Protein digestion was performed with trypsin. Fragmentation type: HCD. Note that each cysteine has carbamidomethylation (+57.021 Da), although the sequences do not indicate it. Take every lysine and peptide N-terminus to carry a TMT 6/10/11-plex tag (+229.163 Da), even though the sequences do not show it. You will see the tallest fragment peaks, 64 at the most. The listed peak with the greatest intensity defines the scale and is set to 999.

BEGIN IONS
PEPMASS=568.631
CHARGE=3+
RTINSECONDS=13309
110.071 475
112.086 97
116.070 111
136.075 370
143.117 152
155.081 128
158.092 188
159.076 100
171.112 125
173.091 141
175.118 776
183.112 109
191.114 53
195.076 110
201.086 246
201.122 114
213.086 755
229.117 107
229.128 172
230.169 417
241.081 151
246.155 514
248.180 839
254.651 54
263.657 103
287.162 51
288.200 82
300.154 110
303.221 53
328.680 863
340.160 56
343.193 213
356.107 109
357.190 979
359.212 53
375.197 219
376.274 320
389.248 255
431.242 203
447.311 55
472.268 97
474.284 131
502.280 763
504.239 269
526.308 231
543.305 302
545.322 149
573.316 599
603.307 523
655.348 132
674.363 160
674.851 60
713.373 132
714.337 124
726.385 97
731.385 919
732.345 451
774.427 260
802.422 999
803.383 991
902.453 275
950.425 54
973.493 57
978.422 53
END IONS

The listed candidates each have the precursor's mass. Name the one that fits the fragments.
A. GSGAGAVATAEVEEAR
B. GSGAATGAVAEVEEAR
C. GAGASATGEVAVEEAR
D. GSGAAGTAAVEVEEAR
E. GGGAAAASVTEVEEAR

B.

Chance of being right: 99%
What each peak is: 802.42 = b8; 803.38 = y7; 357.19 = y3-H2O; 731.39 = b7; 175.12 = y1; 502.28 = b4; 573.32 = b5; 603.31 = y5; 246.16 = y2; 732.35 = y6; 230.17 = cleaved tag; 902.45 = y8; 504.24 = y4; 774.43 = a8; 201.09 = internal AE; 375.20 = y3; 431.24 = b3; 158.09 = y1-NH3; 229.13 = y2-NH3; 674.36 = b6; 143.12 = internal AV-CO; 545.32 = a5; 173.09 = internal AT; 713.37 = b7-H2O; 474.28 = a4; 155.08 = internal AT-H2O; 171.11 = internal AV; 714.34 = y6-H2O; 201.12 = internal EV-CO; 300.15 = internal VAE; 229.12 = internal EV; 159.08 = internal TG; 112.09 = imm. R-NH3; 973.49 = y9